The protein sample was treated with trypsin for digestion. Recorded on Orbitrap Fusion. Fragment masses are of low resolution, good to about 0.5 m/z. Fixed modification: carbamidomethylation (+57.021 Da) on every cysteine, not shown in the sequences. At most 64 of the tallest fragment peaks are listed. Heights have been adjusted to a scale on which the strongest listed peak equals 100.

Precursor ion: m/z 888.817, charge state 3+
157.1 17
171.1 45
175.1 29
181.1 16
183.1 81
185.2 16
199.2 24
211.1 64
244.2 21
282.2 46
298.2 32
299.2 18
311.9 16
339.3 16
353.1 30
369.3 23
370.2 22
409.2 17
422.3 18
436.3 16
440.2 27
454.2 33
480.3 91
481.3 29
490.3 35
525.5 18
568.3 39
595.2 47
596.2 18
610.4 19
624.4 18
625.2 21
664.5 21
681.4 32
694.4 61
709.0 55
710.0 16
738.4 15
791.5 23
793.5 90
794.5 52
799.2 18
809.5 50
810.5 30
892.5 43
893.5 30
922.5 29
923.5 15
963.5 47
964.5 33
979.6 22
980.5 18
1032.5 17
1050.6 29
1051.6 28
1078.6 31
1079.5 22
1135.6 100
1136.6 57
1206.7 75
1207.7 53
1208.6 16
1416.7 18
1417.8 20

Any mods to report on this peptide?
No modification to report.

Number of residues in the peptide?
28 amino acid residues.

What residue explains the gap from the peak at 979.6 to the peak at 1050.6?
Measured gap 71.0 versus residue mass 71.0: a match to alanine (A).

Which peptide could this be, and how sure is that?
SPLAAQLGAIGAPTPLAGDAVVVDTFGR (confident, 99%)

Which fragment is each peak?
a2 or y1-H2O (157.1), y1 (175.1), b2 (185.2), b3 (298.2), b4 (369.3), b5-H2O (422.3), b5 (440.2), y4 (480.3), y4 isotope (481.3), b6 or y11²⁺ (568.3), y5 (595.2), y5 isotope (596.2), b14²⁺ (625.2), b15-H2O²⁺ or b7-NH3 (664.5), b7 (681.4), y6 (694.4), y14²⁺ (709.0), b8 (738.4), b9-H2O (791.5), y7 (793.5), y7 isotope (794.5), b9 (809.5), b9 isotope (810.5), y8 (892.5), y8 isotope (893.5), b10 (922.5), b10 isotope (923.5), y9 (963.5), y9 isotope (964.5), b11 (979.6), b12 (1050.6), y10 (1078.6), y10 isotope (1079.5), y11 (1135.6), y11 isotope (1136.6), y12 (1206.7), y12 isotope (1207.7), y14 (1416.7), y14 isotope (1417.8)

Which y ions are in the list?
y1, y4, y5, y6, y7, y8, y9, y10, y11, y12 and y14.